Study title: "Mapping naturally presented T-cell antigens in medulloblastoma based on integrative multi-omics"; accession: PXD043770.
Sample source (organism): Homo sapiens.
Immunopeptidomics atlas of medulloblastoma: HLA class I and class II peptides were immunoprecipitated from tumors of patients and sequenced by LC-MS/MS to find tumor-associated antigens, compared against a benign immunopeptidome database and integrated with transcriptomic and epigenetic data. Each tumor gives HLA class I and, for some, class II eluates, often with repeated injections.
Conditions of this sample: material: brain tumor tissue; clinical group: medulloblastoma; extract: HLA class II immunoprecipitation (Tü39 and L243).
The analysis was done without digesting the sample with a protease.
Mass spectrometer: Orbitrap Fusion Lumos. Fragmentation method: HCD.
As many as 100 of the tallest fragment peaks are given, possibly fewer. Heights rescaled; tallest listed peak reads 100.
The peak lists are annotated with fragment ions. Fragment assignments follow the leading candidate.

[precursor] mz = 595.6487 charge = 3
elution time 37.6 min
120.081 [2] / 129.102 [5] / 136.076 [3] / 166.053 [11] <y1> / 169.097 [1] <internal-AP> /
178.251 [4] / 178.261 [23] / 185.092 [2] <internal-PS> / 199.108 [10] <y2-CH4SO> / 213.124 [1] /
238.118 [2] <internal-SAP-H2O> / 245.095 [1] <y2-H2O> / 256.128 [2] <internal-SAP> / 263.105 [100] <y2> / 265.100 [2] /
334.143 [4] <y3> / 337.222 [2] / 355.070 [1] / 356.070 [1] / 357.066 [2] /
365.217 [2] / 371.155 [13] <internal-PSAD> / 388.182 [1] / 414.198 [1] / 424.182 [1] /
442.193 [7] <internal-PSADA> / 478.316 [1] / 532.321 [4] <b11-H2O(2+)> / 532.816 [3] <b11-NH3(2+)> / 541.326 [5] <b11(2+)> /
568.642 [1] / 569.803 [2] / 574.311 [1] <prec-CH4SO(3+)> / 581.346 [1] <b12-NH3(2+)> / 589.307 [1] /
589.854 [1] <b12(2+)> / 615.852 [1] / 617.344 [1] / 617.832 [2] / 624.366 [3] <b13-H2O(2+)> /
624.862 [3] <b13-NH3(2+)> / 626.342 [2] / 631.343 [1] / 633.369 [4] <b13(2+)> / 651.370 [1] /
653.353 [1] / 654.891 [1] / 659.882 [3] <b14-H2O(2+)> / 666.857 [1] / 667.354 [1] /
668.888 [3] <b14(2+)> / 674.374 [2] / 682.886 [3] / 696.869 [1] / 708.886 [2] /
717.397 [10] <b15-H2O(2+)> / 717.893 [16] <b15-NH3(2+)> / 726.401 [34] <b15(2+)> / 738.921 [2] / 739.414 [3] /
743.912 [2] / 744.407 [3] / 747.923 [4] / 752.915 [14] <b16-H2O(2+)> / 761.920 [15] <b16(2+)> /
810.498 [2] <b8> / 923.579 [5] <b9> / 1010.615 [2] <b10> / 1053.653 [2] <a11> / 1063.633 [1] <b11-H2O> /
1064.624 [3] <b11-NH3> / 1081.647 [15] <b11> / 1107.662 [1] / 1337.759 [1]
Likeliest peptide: QGGAKRVIISAPSADAPM(ox)
Probability correct: 99%
Could also be: none close
Molecular formula: C75H129N23O25S; Error: -0.4 ppm; Share of listed intensity explained: 76%; Measured neutral mass: 1783.924 Da